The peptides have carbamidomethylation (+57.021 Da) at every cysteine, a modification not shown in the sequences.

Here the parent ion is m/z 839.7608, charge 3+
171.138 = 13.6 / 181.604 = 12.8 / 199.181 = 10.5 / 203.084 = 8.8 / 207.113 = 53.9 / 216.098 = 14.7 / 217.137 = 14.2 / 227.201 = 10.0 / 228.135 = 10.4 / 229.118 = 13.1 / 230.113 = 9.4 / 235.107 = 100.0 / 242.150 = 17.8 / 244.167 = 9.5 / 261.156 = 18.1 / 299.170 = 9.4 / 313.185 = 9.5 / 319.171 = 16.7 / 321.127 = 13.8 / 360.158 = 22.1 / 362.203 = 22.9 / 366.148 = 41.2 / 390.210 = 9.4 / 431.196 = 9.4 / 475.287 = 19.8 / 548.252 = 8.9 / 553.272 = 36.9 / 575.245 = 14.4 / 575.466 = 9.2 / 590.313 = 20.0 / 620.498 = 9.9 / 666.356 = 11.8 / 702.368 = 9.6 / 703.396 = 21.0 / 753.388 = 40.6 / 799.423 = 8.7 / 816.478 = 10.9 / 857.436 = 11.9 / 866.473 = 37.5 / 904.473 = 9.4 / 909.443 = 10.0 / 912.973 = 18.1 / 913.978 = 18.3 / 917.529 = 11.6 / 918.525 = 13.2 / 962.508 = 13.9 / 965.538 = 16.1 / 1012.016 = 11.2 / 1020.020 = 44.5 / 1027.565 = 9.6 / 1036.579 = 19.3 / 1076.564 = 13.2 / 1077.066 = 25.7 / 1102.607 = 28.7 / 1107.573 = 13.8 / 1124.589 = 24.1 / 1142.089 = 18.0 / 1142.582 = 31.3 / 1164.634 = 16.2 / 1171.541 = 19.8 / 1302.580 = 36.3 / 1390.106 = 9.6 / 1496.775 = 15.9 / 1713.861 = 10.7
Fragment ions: none
Suggested sequence: not identified
Observed mass: 2516.261 Da

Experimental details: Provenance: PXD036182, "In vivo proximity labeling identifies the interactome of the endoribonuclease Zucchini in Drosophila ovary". The sample is from Drosophila melanogaster. Recorded for this sample: material: ovary; genotype: transgenic Zucchini-TurboID; treatment: bait: Zucchini-TurboID; extract: streptavidin-enriched biotinylated peptides. Peptides were generated by digestion with trypsin. Instrument: Orbitrap Eclipse, HCD.